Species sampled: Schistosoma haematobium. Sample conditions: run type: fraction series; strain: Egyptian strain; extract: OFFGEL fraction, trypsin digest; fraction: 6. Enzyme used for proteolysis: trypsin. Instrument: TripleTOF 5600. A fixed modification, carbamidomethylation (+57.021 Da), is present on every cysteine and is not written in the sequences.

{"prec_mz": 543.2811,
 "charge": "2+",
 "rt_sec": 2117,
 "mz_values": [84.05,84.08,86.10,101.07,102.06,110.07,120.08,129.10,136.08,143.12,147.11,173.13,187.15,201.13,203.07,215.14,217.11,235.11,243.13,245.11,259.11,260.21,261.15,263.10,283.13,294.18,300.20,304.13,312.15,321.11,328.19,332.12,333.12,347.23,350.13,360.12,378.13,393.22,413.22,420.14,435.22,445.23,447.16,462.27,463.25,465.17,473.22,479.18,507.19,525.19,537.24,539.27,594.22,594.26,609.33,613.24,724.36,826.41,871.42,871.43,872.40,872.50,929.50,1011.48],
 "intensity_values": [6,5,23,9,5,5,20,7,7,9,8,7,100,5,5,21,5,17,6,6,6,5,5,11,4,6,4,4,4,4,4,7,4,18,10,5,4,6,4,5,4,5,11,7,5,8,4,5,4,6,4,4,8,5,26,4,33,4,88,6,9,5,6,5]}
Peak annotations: 84.08 imm K-NH3, 86.10 imm L/I, 120.08 imm F, 129.10 y(1)-H2O, 147.11 y(1), 173.13 SI-CO internal, 187.15 a(2), 201.13 SI internal, 203.07 DS internal, 215.14 b(2), 235.11 FD-CO internal, 263.10 FD internal, 347.23 y(3), 350.13 FDS internal, 378.13 DFD internal, 445.23 y(4)-NH3, 462.27 y(4), 465.17 DFDS internal, 609.33 y(5), 724.36 y(6), 871.42 y(7)
Matches:
#1 TLFDFDSIK: 99%
Modified residues: none
Formula: C51H76N10O16
Mass error: +3.3 ppm
Share of listed intensity explained: 65%
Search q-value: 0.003
Order not shown by the fragments: T1-L2, S7-I8